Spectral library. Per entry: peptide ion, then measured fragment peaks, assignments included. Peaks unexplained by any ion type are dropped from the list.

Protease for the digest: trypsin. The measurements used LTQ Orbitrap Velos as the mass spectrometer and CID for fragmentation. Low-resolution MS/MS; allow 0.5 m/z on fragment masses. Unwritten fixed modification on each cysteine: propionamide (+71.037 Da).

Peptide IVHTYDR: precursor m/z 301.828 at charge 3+
- 185.19 / 35 "a2"
- 277.77 / 66 "y4²⁺"
- 290.17 / 31 "y2"
- 337.39 / 52 "y5-H2O²⁺"
- 346.39 / 195 "y5²⁺"
- 350.30 / 36 "b3"
- 386.92 / 109 "y6-H2O²⁺"
- 395.90 / 999 "y6²⁺"
- 554.33 / 47 "y4"
- 555.38 / 12 "y4 13C"
Match confidence: 0.98

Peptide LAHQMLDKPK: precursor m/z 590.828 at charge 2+
- 244.16 / 93 "y2"
- 304.25 / 36 "b3-H2O"
- 322.18 / 63 "b3"
- 354.35 / 51 "y3-H2O"
- 372.29 / 255 "y3"
- 373.38 / 38 "y3 13C"
- 450.27 / 82 "b4"
- 487.45 / 54 "y4"
- 489.94 / 247 "y8-H2O²⁺"
- 498.95 / 999 "y8²⁺"
- 581.66 / 567 "precursor-H2O²⁺"
- 600.40 / 36 "y5"
- 694.50 / 75 "b6"
- 731.56 / 168 "y6"
- 732.53 / 62 "y6 13C"
- 809.46 / 377 "b7"
- 810.49 / 147 "b7 13C"
- 842.56 / 62 "y7-NH3"
- 859.56 / 135 "y7"
- 860.62 / 76 "y7 13C"
- 937.62 / 128 "b8"
- 938.60 / 63 "b8 13C"
- 996.60 / 36 "y8"
Match confidence: 0.99